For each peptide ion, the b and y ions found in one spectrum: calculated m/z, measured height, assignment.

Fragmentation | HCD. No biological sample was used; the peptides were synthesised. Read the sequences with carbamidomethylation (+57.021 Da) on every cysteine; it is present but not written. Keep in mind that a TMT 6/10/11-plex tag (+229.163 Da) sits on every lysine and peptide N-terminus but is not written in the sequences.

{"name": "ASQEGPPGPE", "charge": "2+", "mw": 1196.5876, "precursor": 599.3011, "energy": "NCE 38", "mz_values": [148.060,245.113,301.207,302.135,388.239,399.187,496.240,516.298,553.262,645.341,702.362,799.415,896.468,953.489], "intensity_values": [20,960,130,130,150,330,360,320,20,340,1000,150,20,160], "annotation": ["y_1","y_2","b_1","y_3","b_2","y_4","y_5","b_3","y_6","b_4","b_5","b_6","b_7","b_8"]}

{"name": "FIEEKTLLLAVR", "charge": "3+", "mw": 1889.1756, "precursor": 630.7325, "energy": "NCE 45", "mz_values": [175.119,274.187,345.224,377.239,458.309,490.323,553.337,571.393,571.895,603.860,619.365,636.416,660.402,684.477,700.937,716.944,748.408,757.479,773.486,785.524,858.539,1142.782,1400.867,1432.882], "intensity_values": [1000,80,90,460,100,220,230,120,60,550,240,60,540,110,50,380,150,80,80,140,20,20,30,20], "annotation": ["y_1","y_2","y_3","b_1","y_4","b_2","b_5^2+","y_5","y_8^2+","b_6^2+","b_3","y_9^2+","b_7^2+","y_6","y_10^2+","b_8^2+","b_4","y_11^2+","b_9^2+","y_7","b_11^2+","y_8","y_10","b_8"]}

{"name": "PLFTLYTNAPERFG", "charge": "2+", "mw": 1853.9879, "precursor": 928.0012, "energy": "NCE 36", "mz_values": [379.209,440.307,587.375,605.304,676.341,688.423,790.384,801.507,816.951,891.432,964.570,1054.495,1065.618,1167.579,1179.661,1250.698,1268.627,1415.695,1528.779], "intensity_values": [600,1000,720,300,230,510,310,500,230,240,510,310,170,350,350,350,430,390,230], "annotation": ["y_3","b_2","b_3","y_5","y_6","b_4","y_7","b_5","b_12^2+","y_8","b_6","y_9","b_7","y_10","b_8","b_9","y_11","y_12","y_13"]}

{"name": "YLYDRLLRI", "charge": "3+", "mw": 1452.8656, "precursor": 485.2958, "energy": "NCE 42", "mz_values": [132.102,288.203,335.740,393.234,401.287,470.758,474.785,506.318,514.371,527.300,531.327,583.842,669.381,784.408], "intensity_values": [40,280,210,1000,500,540,220,860,200,120,60,190,140,270], "annotation": ["y_1","y_2","y_5^2+","b_1","y_3","b_5^2+","y_7^2+","b_2","y_4","b_6^2+","y_8^2+","b_7^2+","b_3","b_4"]}

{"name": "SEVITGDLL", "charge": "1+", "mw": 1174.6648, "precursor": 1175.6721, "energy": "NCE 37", "mz_values": [317.202,446.245,545.313,658.397,759.445,816.466,931.493,1044.578], "intensity_values": [150,1000,780,300,100,50,290,20], "annotation": ["b_1","b_2","b_3","b_4","b_5","b_6","b_7","b_8"]}

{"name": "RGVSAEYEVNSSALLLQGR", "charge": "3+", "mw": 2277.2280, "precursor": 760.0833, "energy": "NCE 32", "mz_values": [175.119,232.140,350.719,360.199,386.271,415.240,473.283,496.772,561.293,586.367,610.827,667.849,699.451,711.365,754.881,770.488,789.910,790.399,829.473,846.941,857.520,903.483,944.552,960.025,992.536,1058.595,1121.579,1157.664,1220.647], "intensity_values": [40,50,20,100,10,230,170,130,1000,230,380,390,190,170,130,190,20,170,100,140,220,70,210,20,30,270,150,80,50], "annotation": ["y_1","y_2","b_5^2+","y_3","b_1","b_6^2+","y_4","b_7^2+","b_8^2+","y_5","b_9^2+","b_10^2+","y_6","b_11^2+","b_12^2+","y_7","y_14^2+","b_13^2+","b_6","b_14^2+","y_8","b_15^2+","y_9","b_16^2+","b_7","y_10","b_8","y_11","b_9"]}

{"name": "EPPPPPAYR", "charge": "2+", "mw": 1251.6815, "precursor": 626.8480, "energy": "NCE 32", "mz_values": [175.119,302.166,350.692,359.213,399.219,447.745,456.266,506.272,553.318,603.325,650.371,700.378,797.430,894.483,915.514], "intensity_values": [90,20,60,630,100,140,110,20,30,60,10,160,150,1000,30], "annotation": ["y_1","y_5^2+","y_6^2+","b_1","y_7^2+","y_8^2+","b_2","y_4","b_3","y_5","b_4","y_6","y_7","y_8","b_7"]}

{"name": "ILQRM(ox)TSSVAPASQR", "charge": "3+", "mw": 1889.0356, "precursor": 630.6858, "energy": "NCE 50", "mz_values": [175.119,279.653,303.178,343.254,370.753,390.210,456.338,461.247,558.299,581.826,584.397,629.337,631.360,728.405,740.498,815.437,902.469,1003.517], "intensity_values": [850,60,150,1000,80,140,840,160,530,50,470,310,20,180,20,170,470,140], "annotation": ["y_1","y_5^2+","y_2","b_1","b_4^2+","y_3","b_2","y_4","y_5","b_8^2+","b_3","y_6","b_9^2+","y_7","b_4","y_8","y_9","y_10"]}

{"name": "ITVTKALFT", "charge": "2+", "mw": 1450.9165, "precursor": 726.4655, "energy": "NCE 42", "mz_values": [267.134,343.254,444.302,501.342,536.860,543.370,593.402,644.418,666.936,808.513,909.561,1001.676,1008.629,1109.677], "intensity_values": [30,890,730,690,1000,510,590,450,180,230,270,110,160,300], "annotation": ["y_2","b_1","b_2","b_5^2+","b_6^2+","b_3","b_7^2+","b_4","b_8^2+","y_5","y_6","b_5","y_7","y_8"]}

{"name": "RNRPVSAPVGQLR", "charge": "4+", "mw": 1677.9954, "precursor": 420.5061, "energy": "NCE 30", "mz_values": [175.119,288.203,313.861,328.711,335.206,337.540,369.891,402.914,416.262,421.921,426.772,470.288,473.283,505.806,554.333,572.352,603.867,632.378,669.404,696.407], "intensity_values": [110,60,70,10,80,200,290,20,70,20,20,100,760,1000,20,210,30,30,70,10], "annotation": ["y_1","y_2","b_6^3+","b_3^2+","y_6^2+","b_7^3+","b_8^3+","b_9^3+","y_3","b_10^3+","b_5^2+","b_6^2+","y_4","b_7^2+","b_8^2+","y_5","b_9^2+","b_10^2+","y_6","b_11^2+"]}

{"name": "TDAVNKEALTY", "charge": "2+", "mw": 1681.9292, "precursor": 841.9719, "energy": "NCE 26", "mz_values": [283.129,331.218,446.245,517.282,544.329,608.851,616.350,644.369,700.911,730.393,751.435,953.551,1067.593,1166.662,1237.699,1352.726], "intensity_values": [40,70,370,70,70,320,90,460,1000,60,770,60,100,80,310,80], "annotation": ["y_2","b_1","b_2","b_3","b_6^2+","b_7^2+","b_4","b_8^2+","b_9^2+","b_5","b_10^2+","y_6","y_7","y_8","y_9","y_10"]}